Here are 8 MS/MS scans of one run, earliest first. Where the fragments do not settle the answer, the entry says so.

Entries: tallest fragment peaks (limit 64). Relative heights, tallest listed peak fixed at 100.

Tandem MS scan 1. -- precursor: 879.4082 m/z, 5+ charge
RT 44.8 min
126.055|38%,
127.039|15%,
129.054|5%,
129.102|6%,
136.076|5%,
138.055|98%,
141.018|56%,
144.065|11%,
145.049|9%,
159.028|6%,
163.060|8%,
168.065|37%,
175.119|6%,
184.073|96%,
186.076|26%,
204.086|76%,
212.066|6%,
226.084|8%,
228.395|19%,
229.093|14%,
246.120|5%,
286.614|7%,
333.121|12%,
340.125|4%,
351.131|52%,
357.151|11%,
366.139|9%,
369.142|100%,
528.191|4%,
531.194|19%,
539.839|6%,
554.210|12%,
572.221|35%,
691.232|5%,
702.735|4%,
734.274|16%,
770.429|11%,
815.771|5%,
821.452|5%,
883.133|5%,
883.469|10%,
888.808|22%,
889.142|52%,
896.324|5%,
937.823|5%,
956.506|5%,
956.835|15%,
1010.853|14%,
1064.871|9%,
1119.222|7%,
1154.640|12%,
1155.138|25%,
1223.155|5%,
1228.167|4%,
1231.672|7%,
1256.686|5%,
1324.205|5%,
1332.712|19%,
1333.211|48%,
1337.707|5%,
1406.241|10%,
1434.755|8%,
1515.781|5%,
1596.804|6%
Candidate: NNQPLEVKN(HexNAc4Hex6Fuc1)NTMPVIVIRPER at M+1 - 90%
Explained peaks:
126.055|38% ?,
127.039|15% ?,
129.054|5% ?,
129.102|6% ?,
136.076|5% ?,
138.055|98% HexNAc fragment,
141.018|56% ?,
144.065|11% HexNAc fragment,
145.049|9% ?,
159.028|6% ?,
163.060|8% ?,
168.065|37% HexNAc-2H2O,
175.119|6% y1,
184.073|96% ?,
186.076|26% HexNAc-H2O,
204.086|76% HexNAc,
212.066|6% b2-NH3,
226.084|8% ?,
228.395|19% ?,
229.093|14% b2,
246.120|5% ?,
286.614|7% ?,
333.121|12% ?,
340.125|4% b3-NH3,
351.131|52% ?,
357.151|11% b3,
366.139|9% HexHexNAc,
369.142|100% ?,
528.191|4% Hex2HexNAc,
531.194|19% ?,
539.839|6% y9(2+),
554.210|12% ?,
572.221|35% ?,
691.232|5% ?,
702.735|4% ?,
734.274|16% ?,
770.429|11% ?,
815.771|5% ?,
821.452|5% ?,
883.133|5% ?,
883.469|10% ?,
888.808|22% Y1(3+),
889.142|52% Y1(3+) isotope,
896.324|5% ?,
937.823|5% ?,
956.506|5% Y2(3+),
956.835|15% Y2(3+) isotope,
1010.853|14% ?,
1064.871|9% ?,
1119.222|7% ?,
1154.640|12% ?,
1155.138|25% ?,
1223.155|5% ?,
1228.167|4% ?,
1231.672|7% ?,
1256.686|5% ?,
1324.205|5% ?,
1332.712|19% Y1(2+),
1333.211|48% Y1(2+) isotope,
1337.707|5% ?,
1406.241|10% ?,
1434.755|8% ?,
1515.781|5% ?,
1596.804|6% ?

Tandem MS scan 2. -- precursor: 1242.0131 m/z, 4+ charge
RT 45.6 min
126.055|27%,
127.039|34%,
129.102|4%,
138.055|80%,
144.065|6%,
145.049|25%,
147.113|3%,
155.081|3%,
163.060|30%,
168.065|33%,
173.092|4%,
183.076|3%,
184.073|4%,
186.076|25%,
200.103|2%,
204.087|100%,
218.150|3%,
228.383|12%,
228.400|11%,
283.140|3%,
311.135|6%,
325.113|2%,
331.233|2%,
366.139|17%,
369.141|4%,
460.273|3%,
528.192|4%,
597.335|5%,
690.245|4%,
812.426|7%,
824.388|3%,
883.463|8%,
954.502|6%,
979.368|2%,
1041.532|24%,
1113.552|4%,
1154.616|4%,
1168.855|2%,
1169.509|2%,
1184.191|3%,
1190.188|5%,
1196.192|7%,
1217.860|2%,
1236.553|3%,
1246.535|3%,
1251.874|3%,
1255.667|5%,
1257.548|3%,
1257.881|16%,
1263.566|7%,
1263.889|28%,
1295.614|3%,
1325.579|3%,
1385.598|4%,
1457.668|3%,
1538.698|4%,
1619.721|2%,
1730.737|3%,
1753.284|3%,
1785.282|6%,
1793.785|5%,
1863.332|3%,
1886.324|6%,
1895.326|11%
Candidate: unknown

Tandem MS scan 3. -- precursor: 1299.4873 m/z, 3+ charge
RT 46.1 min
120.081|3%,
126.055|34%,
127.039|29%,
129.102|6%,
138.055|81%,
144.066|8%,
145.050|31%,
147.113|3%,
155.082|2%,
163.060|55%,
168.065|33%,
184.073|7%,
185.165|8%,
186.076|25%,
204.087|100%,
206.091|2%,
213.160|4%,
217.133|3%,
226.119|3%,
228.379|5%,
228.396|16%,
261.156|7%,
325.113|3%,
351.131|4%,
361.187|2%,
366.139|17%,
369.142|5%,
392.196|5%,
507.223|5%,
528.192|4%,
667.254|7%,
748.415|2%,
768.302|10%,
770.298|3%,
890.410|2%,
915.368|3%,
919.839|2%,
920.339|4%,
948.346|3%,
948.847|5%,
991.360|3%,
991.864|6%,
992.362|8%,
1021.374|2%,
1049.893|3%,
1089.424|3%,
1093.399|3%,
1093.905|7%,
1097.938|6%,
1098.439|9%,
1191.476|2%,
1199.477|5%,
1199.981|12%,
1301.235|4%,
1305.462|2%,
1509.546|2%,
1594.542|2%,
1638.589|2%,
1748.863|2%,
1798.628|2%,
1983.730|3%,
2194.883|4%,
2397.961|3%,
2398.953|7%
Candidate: unidentified

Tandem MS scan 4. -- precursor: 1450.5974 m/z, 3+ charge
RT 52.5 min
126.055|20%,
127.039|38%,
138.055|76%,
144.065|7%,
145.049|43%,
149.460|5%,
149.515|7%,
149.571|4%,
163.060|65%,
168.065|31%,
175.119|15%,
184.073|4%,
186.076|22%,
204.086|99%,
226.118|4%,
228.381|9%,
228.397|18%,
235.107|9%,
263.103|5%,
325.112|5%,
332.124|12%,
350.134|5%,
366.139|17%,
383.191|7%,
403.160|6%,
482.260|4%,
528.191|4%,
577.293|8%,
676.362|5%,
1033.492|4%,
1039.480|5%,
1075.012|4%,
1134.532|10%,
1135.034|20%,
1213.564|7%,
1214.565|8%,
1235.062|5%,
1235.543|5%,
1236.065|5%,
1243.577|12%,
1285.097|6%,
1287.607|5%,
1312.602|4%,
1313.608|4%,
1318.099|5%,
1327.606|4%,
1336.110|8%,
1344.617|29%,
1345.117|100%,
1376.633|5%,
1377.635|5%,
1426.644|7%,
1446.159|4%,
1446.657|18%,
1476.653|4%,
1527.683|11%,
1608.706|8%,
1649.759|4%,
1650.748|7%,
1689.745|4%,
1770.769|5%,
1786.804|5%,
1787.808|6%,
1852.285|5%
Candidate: DFSAPGVEVHC(cam)IYGYNVSTVDR plus an N-glycan near 1865 Da; its composition is open - 90%
Explained peaks:
126.055|20% ?,
127.039|38% ?,
138.055|76% HexNAc fragment,
144.065|7% HexNAc fragment,
145.049|43% ?,
149.460|5% ?,
149.515|7% ?,
149.571|4% ?,
163.060|65% ?,
168.065|31% HexNAc-2H2O,
175.119|15% y1,
184.073|4% ?,
186.076|22% HexNAc-H2O,
204.086|99% HexNAc,
226.118|4% internal-APG,
228.381|9% ?,
228.397|18% ?,
235.107|9% a2,
263.103|5% b2,
325.112|5% ?,
332.124|12% b3-H2O,
350.134|5% b3,
366.139|17% HexHexNAc,
383.191|7% internal-PGVE,
403.160|6% b4-H2O,
482.260|4% internal-PGVEV,
528.191|4% Hex2HexNAc,
577.293|8% y5,
676.362|5% y6,
1033.492|4% ?,
1039.480|5% b10,
1075.012|4% ?,
1134.532|10% ?,
1135.034|20% ?,
1213.564|7% ?,
1214.565|8% ?,
1235.062|5% ?,
1235.543|5% ?,
1236.065|5% ?,
1243.577|12% ?,
1285.097|6% ?,
1287.607|5% ?,
1312.602|4% b12,
1313.608|4% b12 isotope,
1318.099|5% ?,
1327.606|4% ?,
1336.110|8% ?,
1344.617|29% Y1(2+),
1345.117|100% ?,
1376.633|5% ?,
1377.635|5% ?,
1426.644|7% ?,
1446.159|4% Y2(2+),
1446.657|18% y12,
1476.653|4% ?,
1527.683|11% ?,
1608.706|8% ?,
1649.759|4% ?,
1650.748|7% ?,
1689.745|4% ?,
1770.769|5% ?,
1786.804|5% ?,
1787.808|6% ?,
1852.285|5% ?

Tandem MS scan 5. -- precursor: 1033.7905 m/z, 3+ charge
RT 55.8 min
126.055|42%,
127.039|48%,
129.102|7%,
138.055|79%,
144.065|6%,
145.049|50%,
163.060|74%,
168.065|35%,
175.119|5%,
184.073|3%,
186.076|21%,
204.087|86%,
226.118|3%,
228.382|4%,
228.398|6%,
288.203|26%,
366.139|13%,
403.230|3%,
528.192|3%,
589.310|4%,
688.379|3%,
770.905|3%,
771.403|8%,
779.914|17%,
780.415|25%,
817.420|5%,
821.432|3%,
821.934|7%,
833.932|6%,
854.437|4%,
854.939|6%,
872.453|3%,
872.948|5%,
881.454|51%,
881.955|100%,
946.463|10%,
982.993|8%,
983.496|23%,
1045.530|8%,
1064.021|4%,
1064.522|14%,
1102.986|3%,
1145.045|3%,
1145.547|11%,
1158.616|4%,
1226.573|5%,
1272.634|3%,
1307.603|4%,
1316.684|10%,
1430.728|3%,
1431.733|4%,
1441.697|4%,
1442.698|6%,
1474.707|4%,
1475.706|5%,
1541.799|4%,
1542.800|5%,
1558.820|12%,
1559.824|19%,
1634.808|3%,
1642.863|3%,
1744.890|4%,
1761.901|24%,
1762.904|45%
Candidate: KN(HexNAc2Hex7)GTLVEEVWDLR - 90%
Explained peaks:
126.055|42% ?,
127.039|48% ?,
129.102|7% ?,
138.055|79% HexNAc fragment,
144.065|6% HexNAc fragment,
145.049|50% ?,
163.060|74% ?,
168.065|35% HexNAc-2H2O,
175.119|5% y1,
184.073|3% ?,
186.076|21% HexNAc-H2O,
204.087|86% HexNAc,
226.118|3% b2-NH3,
228.382|4% ?,
228.398|6% ?,
288.203|26% y2,
366.139|13% HexHexNAc,
403.230|3% y3,
528.192|3% Hex2HexNAc,
589.310|4% y4,
688.379|3% y5,
770.905|3% ?,
771.403|8% ?,
779.914|17% Y0(2+),
780.415|25% Y0(2+) isotope,
817.420|5% y6,
821.432|3% ?,
821.934|7% ?,
833.932|6% ?,
854.437|4% ?,
854.939|6% ?,
872.453|3% ?,
872.948|5% ?,
881.454|51% Y1(2+),
881.955|100% Y1(2+) isotope,
946.463|10% y7,
982.993|8% Y2(2+),
983.496|23% ?,
1045.530|8% y8,
1064.021|4% Y3(2+),
1064.522|14% ?,
1102.986|3% ?,
1145.045|3% Y4(2+),
1145.547|11% ?,
1158.616|4% y9,
1226.573|5% ?,
1272.634|3% ?,
1307.603|4% ?,
1316.684|10% y11,
1430.728|3% y12,
1431.733|4% y12 isotope,
1441.697|4% ?,
1442.698|6% ?,
1474.707|4% ?,
1475.706|5% ?,
1541.799|4% ?,
1542.800|5% ?,
1558.820|12% Y0,
1559.824|19% Y0 isotope,
1634.808|3% ?,
1642.863|3% ?,
1744.890|4% ?,
1761.901|24% Y1,
1762.904|45% Y1 isotope

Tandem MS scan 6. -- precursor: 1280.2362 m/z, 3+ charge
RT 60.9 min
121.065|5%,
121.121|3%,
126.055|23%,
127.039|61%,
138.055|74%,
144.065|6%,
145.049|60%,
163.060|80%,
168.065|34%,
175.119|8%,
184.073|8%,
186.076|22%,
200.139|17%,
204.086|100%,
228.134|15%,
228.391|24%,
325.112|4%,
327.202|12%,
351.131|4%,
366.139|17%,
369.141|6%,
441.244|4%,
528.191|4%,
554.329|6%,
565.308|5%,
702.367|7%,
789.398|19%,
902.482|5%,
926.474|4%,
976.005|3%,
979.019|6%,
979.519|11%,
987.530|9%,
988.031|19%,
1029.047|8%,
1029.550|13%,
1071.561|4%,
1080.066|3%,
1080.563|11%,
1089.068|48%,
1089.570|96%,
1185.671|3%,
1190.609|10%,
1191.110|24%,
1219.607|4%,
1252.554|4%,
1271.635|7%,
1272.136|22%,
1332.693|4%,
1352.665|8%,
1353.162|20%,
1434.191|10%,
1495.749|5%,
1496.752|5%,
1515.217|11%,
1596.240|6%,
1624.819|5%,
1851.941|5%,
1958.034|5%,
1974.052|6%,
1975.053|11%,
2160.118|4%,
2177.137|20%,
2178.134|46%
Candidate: NLVNLQYLN(HexNAc2Hex9)ISHNYIR - 90%
Explained peaks:
121.065|5% ?,
121.121|3% ?,
126.055|23% ?,
127.039|61% ?,
138.055|74% HexNAc fragment,
144.065|6% HexNAc fragment,
145.049|60% ?,
163.060|80% ?,
168.065|34% HexNAc-2H2O,
175.119|8% y1,
184.073|8% ?,
186.076|22% HexNAc-H2O,
200.139|17% a2,
204.086|100% HexNAc,
228.134|15% b2,
228.391|24% ?,
325.112|4% ?,
327.202|12% b3,
351.131|4% ?,
366.139|17% HexHexNAc,
369.141|6% ?,
441.244|4% b4,
528.191|4% Hex2HexNAc,
554.329|6% b5,
565.308|5% y4,
702.367|7% y5,
789.398|19% y6,
902.482|5% y7,
926.474|4% ?,
976.005|3% ?,
979.019|6% ?,
979.519|11% ?,
987.530|9% Y0(2+),
988.031|19% Y0(2+) isotope,
1029.047|8% ?,
1029.550|13% ?,
1071.561|4% ?,
1080.066|3% ?,
1080.563|11% ?,
1089.068|48% Y1(2+),
1089.570|96% Y1(2+) isotope,
1185.671|3% b10,
1190.609|10% Y2(2+),
1191.110|24% Y2(2+) isotope,
1219.607|4% ?,
1252.554|4% ?,
1271.635|7% Y3(2+),
1272.136|22% ?,
1332.693|4% ?,
1352.665|8% Y4(2+),
1353.162|20% Y4(2+) isotope,
1434.191|10% ?,
1495.749|5% ?,
1496.752|5% ?,
1515.217|11% ?,
1596.240|6% ?,
1624.819|5% ?,
1851.941|5% ?,
1958.034|5% ?,
1974.052|6% Y0,
1975.053|11% Y0 isotope,
2160.118|4% ?,
2177.137|20% Y1,
2178.134|46% Y1 isotope

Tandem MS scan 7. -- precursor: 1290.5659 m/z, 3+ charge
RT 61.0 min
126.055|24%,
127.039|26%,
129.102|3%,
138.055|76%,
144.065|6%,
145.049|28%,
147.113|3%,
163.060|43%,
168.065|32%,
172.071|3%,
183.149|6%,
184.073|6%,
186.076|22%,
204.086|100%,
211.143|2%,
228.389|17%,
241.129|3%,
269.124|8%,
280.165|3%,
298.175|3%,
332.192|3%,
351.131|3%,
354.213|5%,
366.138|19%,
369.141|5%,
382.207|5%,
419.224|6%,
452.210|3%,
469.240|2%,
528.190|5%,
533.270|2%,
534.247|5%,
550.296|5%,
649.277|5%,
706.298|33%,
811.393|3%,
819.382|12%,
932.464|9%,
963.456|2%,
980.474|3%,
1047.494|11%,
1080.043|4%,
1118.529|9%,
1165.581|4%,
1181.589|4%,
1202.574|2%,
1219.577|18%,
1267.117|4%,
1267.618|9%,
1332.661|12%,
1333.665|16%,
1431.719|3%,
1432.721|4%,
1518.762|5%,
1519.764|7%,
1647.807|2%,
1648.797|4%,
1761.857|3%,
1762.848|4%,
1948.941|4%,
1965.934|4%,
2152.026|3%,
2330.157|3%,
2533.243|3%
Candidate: unknown

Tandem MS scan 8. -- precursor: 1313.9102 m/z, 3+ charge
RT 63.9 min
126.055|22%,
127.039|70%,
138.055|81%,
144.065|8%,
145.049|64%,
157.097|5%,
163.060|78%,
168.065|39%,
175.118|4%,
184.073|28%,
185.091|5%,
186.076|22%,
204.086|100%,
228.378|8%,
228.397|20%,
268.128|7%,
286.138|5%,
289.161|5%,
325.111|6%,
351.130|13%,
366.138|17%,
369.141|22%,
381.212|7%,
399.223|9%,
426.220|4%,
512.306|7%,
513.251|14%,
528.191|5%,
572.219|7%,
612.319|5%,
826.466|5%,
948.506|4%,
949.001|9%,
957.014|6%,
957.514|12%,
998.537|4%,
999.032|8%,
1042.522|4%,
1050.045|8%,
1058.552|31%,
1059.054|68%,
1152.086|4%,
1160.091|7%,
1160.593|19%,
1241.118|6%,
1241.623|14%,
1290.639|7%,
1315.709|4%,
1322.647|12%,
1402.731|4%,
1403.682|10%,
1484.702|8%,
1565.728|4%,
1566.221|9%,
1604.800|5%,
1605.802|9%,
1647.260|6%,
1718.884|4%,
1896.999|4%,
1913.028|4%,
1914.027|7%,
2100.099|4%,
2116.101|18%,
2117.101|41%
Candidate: SPTLLSNLTFLNVSHNR + an N-glycan of composition HexNAc2Hex10 (+2026.687 Da) (site open) - 90%
Explained peaks:
126.055|22% ?,
127.039|70% ?,
138.055|81% HexNAc fragment,
144.065|8% HexNAc fragment,
145.049|64% ?,
157.097|5% a2,
163.060|78% ?,
168.065|39% HexNAc-2H2O,
175.118|4% y1,
184.073|28% ?,
185.091|5% b2,
186.076|22% HexNAc-H2O,
204.086|100% HexNAc,
228.378|8% ?,
228.397|20% ?,
268.128|7% b3-H2O,
286.138|5% b3,
289.161|5% y2,
325.111|6% ?,
351.130|13% ?,
366.138|17% HexHexNAc,
369.141|22% ?,
381.212|7% b4-H2O,
399.223|9% b4,
426.220|4% y3,
512.306|7% b5,
513.251|14% y4,
528.191|5% Hex2HexNAc,
572.219|7% ?,
612.319|5% y5,
826.466|5% b8,
948.506|4% ?,
949.001|9% ?,
957.014|6% Y0(2+),
957.514|12% Y0(2+) isotope,
998.537|4% ?,
999.032|8% ?,
1042.522|4% ?,
1050.045|8% ?,
1058.552|31% Y1(2+),
1059.054|68% Y1(2+) isotope,
1152.086|4% ?,
1160.091|7% Y2(2+),
1160.593|19% Y2(2+) isotope,
1241.118|6% Y3(2+),
1241.623|14% Y3(2+) isotope,
1290.639|7% ?,
1315.709|4% ?,
1322.647|12% ?,
1402.731|4% ?,
1403.682|10% ?,
1484.702|8% ?,
1565.728|4% ?,
1566.221|9% ?,
1604.800|5% ?,
1605.802|9% ?,
1647.260|6% ?,
1718.884|4% ?,
1896.999|4% ?,
1913.028|4% Y0,
1914.027|7% Y0 isotope,
2100.099|4% ?,
2116.101|18% Y1,
2117.101|41% Y1 isotope

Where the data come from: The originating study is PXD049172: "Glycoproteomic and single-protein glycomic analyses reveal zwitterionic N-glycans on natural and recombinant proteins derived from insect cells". Species listed for the study: Spodoptera frugiperda and Trichoplusia ni. Qualitative glycoproteomic survey of the native N-glycoproteome of insect cell lines used for recombinant protein production, looking for non-human glycan features such as phosphorylcholine and glucuronic acid. Whole-cell tryptic digests were enriched for glycopeptides by ion-pairing HILIC, and individual fractions were analysed by LC-MS/MS. These runs are fractions of a single pooled Sf9 sample. Conditions of this sample: strain: Sf9; material: whole cell lysate; medium: IPL-41 medium without additives; time: 4 days; extract: tryptic glycopeptides, IP-HILIC enriched; fraction: IP-HILIC fraction 35. Proteins were cut into peptides with trypsin. The experiment used Orbitrap Exploris 480 as its mass spectrometer.